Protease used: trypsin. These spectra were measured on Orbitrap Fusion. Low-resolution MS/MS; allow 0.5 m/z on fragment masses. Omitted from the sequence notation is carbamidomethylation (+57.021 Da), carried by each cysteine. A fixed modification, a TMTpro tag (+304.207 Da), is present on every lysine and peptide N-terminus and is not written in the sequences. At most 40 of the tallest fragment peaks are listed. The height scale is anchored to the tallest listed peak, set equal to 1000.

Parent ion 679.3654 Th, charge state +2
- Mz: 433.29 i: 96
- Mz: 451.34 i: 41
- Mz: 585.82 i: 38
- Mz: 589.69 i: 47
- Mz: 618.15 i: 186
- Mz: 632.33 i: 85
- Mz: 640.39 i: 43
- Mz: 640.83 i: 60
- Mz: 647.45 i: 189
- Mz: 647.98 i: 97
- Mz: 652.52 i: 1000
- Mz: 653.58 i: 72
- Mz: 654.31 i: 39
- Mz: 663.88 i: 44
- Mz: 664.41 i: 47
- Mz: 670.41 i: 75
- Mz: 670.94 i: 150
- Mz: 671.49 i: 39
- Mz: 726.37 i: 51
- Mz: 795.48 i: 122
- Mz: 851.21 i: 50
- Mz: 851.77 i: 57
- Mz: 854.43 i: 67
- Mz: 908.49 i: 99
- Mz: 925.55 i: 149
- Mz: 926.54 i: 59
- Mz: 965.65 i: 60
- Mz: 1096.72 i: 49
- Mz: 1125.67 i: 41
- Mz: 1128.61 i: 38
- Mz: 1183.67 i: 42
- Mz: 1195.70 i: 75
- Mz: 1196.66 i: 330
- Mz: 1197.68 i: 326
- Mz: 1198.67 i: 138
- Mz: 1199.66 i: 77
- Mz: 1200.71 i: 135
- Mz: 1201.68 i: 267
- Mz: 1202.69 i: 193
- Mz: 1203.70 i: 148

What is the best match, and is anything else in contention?
QAQYLGMSR
Confidence: very strong

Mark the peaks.
| m/z | ion |
|---|---|
| 433.29 | b(1) |
| 632.33 | b(3) |
| 670.41 | p-H2O^2 |
| 726.37 | y(6) |
| 795.48 | b(4) |
| 854.43 | y(7) |
| 908.49 | b(5) |
| 925.55 | y(8) |
| 926.54 | y(8) M+1 |
| 965.65 | b(6) |
| 1096.72 | b(7) |
| 1183.67 | b(8) |

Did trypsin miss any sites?
It has none.

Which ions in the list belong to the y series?
y6, y7 and y8.

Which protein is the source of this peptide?
Adenosylhomocysteinase (AHCY, H9ES33), residues 413 to 421.

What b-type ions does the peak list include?
b1, b3, b4, b5, b6, b7 and b8.